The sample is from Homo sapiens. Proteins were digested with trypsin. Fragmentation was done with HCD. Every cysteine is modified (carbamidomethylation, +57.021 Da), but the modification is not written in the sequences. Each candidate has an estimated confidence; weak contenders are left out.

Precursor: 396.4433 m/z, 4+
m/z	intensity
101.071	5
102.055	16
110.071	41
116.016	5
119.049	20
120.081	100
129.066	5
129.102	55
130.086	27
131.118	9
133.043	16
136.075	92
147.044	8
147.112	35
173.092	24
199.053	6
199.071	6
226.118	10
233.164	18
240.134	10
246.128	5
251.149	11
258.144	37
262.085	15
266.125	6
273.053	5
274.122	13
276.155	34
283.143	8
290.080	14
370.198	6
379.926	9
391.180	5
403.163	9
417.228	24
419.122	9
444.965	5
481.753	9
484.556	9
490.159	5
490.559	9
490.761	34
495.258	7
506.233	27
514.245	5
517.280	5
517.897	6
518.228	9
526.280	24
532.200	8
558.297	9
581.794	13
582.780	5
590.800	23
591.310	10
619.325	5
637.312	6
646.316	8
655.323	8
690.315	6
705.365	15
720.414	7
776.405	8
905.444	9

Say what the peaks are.
| m/z | ion |
|---|---|
| 147.112 | y1 |
| 276.155 | y2 |
| 391.180 | y3 |
| 417.228 | y7 2+ |
| 490.761 | y8 2+ |
| 526.280 | y9 2+ |
| 590.800 | y10 2+ |
| 655.323 | y11 2+ |
| 490.559 | y12 3+ |
| 274.122 | b2 |
| 403.163 | b3 |
| 532.200 | b4 |
| 129.102 | y1-H2O |
| 130.086 | y1-NH3 |
| 258.144 | y2-H2O |
| 481.753 | y8-H2O 2+ |
| 517.280 | y9-H2O 2+ |
| 581.794 | y10-H2O 2+ |
| 646.316 | y11-H2O 2+ |
| 246.128 | a2 |
| 262.085 | CE-CO internal |
| 290.080 | CE internal |
| 419.122 | CEE internal |
| 490.159 | CEEA internal |
| 102.055 | immonium E |
| 120.081 | immonium F |
| 133.043 | immonium C(cam) |

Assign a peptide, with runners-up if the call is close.
ICEEAFARSKDEK (confidence 99%)

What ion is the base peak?
At m/z 120.081 the ion is immonium F, which denotes the immonium ion of phenylalanine.

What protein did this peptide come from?
2-oxoglutarate dehydrogenase complex component E1 (OGDH, Q02218), residues 565 to 577.

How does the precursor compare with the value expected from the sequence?
The calculated m/z is 396.4437, so the error is -1.0 ppm.

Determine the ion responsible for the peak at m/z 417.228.
m/z 417.228 is labelled y7 2+, which refers to the last 7 residues (ARSKDEK), charge 2+.